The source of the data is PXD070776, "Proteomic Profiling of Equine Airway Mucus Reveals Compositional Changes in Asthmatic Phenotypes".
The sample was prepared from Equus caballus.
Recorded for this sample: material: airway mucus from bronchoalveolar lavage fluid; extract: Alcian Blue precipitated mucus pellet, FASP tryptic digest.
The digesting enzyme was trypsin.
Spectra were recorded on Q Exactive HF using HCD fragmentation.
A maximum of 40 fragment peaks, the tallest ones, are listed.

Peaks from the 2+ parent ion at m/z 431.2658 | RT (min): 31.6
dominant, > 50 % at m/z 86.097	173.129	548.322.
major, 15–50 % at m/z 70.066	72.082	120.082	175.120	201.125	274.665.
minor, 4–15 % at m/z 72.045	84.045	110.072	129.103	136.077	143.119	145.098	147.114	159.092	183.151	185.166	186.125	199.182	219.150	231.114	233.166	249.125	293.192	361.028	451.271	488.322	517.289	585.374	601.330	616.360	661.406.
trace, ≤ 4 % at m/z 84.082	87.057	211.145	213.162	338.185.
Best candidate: SLLPLYR
Reliability: 0.95
Modifications: none
Formula: C41H68N10O10
Theoretical neutral mass: 860.5120 Da
Precursor mass error: +5.9 ppm
Matched intensity: 61%
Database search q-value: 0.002
Organism: Equus caballus
What each peak is: 70.066 = Imm-P | 86.097 = Imm-L/I | 136.077 = Imm-Y | 173.129 = a2 | 175.120 = y1 | 183.151 = int(LP-CO) | 201.125 = b2 | 211.145 = int(LP) | 274.665 = y4++ | 338.185 = y2 | 451.271 = y3 | 548.322 = y4 | 661.406 = y5